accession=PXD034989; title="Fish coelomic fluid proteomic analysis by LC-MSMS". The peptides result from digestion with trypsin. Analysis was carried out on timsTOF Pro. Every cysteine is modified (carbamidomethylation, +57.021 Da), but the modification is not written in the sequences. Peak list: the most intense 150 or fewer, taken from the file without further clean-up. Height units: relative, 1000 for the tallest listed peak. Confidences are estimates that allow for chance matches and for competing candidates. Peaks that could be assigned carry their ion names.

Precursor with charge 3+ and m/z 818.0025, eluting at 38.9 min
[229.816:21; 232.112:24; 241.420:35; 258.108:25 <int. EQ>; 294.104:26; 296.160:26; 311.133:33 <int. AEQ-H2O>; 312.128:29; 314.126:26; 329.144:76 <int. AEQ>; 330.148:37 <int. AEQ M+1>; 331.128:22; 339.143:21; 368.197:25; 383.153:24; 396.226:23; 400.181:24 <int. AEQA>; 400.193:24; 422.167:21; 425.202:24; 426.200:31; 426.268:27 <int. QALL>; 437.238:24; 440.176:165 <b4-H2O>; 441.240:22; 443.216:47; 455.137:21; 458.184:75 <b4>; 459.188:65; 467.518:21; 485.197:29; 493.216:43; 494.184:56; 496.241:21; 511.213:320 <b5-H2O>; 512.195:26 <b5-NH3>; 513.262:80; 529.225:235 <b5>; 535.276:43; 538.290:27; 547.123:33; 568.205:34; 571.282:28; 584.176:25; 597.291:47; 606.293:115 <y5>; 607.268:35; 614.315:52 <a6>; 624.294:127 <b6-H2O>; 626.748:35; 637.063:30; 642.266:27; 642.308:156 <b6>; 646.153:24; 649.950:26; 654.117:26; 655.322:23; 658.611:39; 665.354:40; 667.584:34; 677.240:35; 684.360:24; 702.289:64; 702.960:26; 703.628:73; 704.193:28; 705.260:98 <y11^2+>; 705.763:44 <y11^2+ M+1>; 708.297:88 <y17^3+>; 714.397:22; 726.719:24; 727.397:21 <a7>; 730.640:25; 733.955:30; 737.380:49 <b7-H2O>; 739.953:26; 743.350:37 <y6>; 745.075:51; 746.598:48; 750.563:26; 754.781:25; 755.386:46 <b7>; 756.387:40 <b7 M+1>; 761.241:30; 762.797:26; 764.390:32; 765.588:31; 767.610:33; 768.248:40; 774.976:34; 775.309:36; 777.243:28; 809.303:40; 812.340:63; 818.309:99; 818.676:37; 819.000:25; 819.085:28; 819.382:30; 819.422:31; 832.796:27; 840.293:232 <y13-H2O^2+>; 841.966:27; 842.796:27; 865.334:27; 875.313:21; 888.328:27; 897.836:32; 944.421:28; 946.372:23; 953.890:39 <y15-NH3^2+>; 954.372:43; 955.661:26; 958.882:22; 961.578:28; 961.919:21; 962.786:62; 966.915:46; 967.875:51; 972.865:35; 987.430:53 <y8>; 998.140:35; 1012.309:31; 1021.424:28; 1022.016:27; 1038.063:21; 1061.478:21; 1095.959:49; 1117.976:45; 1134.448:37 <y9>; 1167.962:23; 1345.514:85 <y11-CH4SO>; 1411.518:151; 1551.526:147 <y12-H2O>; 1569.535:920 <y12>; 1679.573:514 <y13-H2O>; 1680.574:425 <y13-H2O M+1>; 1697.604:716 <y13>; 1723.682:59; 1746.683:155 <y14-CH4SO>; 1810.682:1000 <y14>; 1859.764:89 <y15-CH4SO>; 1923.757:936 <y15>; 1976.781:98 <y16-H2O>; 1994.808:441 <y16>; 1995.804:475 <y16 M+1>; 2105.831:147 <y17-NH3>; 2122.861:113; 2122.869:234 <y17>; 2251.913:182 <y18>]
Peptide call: EAEQALLQCCDM[Oxidation]EDHAECVK
Conf.: 0.99
Formula: C96H154N28O39S4 | Monoisotopic mass: 2450.9811 Da | Intensity explained: 70% | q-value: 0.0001 | Precursor neutral mass: 2450.986 Da